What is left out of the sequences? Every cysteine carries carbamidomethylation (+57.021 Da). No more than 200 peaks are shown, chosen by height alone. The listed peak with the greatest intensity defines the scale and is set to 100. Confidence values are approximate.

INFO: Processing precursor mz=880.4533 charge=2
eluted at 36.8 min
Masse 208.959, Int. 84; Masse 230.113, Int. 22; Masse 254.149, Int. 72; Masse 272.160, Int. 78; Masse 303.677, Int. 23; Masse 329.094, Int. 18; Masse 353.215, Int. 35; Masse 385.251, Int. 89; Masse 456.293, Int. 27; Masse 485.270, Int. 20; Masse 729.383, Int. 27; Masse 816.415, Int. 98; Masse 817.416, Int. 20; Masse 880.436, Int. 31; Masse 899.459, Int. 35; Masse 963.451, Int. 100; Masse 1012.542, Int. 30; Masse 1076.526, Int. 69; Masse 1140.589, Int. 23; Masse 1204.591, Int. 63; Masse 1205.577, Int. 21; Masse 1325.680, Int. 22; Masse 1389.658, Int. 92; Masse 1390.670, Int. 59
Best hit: GLTVGQQLM[Oxidation]SGSEAPIR - 0.99
Modifications: oxidation on M9
Chemical formula: C73H126N22O26S
Precursor mass error: -0.8 ppm
Bond coverage: 9 of 16
Measured neutral mass: 1758.892 Da
Assigned peaks: b(3)-H2O 254.149, b(3) 272.160, b(4)-H2O 353.215, y(3) 385.251, y(4) 456.293, y(7) 729.383, y(8) 816.415, y(8) isotope 817.416, y(9) 963.451, y(10) 1076.526, y(11)-CH4SO 1140.589, y(11) 1204.591, y(13)-CH4SO 1325.680, y(13) 1389.658, y(13) isotope 1390.670

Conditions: Species: Burkholderia sp. H5.7(2011). Recorded for this sample: strain: SRS-46; genome: SAMN08567954; material: cells; treatment: uranyl nitrate; dose: 1000 µM uranium; time: 1 day; medium: 4 M medium with 0.04% yeast extract. The peptides come from proteins digested with trypsin. Acquired on Q Exactive.